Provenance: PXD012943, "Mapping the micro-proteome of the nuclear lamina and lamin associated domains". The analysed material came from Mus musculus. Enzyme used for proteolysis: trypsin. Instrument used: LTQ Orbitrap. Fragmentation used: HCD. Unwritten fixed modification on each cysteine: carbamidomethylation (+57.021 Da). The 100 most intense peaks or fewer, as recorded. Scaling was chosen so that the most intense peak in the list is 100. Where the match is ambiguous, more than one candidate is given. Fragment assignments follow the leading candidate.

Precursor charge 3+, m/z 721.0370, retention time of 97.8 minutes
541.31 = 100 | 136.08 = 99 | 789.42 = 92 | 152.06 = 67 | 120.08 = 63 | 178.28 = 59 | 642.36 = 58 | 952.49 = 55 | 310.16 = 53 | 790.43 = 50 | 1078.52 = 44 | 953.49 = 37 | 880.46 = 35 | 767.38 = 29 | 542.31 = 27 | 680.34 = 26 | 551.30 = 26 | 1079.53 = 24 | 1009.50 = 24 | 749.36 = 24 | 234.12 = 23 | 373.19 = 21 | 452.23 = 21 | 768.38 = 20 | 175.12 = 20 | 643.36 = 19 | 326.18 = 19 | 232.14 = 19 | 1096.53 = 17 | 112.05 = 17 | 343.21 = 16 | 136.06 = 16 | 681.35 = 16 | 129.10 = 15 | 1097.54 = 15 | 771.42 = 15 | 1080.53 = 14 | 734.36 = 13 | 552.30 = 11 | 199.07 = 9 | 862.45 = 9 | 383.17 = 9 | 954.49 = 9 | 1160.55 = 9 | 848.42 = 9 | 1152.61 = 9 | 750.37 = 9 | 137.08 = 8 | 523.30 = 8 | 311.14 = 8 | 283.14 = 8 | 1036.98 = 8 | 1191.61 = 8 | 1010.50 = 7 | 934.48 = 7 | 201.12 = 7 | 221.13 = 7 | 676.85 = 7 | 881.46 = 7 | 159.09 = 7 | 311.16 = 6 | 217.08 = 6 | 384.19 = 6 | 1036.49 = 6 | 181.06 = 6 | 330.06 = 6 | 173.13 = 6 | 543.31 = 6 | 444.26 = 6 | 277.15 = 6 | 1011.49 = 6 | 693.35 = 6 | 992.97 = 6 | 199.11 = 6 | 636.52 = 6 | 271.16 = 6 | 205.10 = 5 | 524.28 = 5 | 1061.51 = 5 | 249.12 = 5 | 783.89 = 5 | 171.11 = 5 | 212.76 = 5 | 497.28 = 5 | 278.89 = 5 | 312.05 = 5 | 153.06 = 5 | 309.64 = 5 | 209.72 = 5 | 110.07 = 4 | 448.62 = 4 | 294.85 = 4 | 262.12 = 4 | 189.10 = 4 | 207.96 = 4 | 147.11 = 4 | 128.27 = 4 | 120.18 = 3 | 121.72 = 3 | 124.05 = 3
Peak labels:
immonium F 120.08
immonium Y 136.08
immonium Y+i 137.08
int(TP-CO) 171.11
int(SL-CO) 173.13
y1 175.12
int(ES-H2O) 199.07
int(TP) 199.11
int(SL) 201.12
int(ES) 217.08
int(FT-CO) 221.13
int(FT) 249.12
y5^2 271.16
int(LY) 277.15
int(YF-CO) 283.14
int(YF) 311.14
y3-NH3 326.18
y3 343.21
b5^2 384.19
y4 444.26
b2 452.23
a3 523.30
y5-NH3 524.28
y5 541.31
y5+i 542.31
y5+2i 543.31
b3 551.30
y6 642.36
y6+i 643.36
b4 680.34
b4+i 681.35
b5-H2O 749.36
b5-H2O+i 750.37
b5 767.38
b5+i 768.38
y7-H2O 771.42
y7 789.42
y7+i 790.43
b6-H2O 862.45
b6 880.46
b6+i 881.46
y8-H2O 934.48
y8 952.49
y8+i 953.49
b7 1009.50
b7+i 1010.50
b8-H2O 1078.52
b8-H2O+i 1079.53
b8-H2O+2i 1080.53
b8 1096.53
b8+i 1097.54
y10 1152.61
b9-H2O 1191.61
Call: PK[Biotin]VESLESLYFTPTPAR (strong, 90%)
Modified residues: biotinylation on K2 | Elemental formula: C99H153N23O29S | Explained intensity: 70% | Bond coverage: 14 of 16 | Organism: Mus musculus | Order not shown by the fragments: P1-K2, P15-A16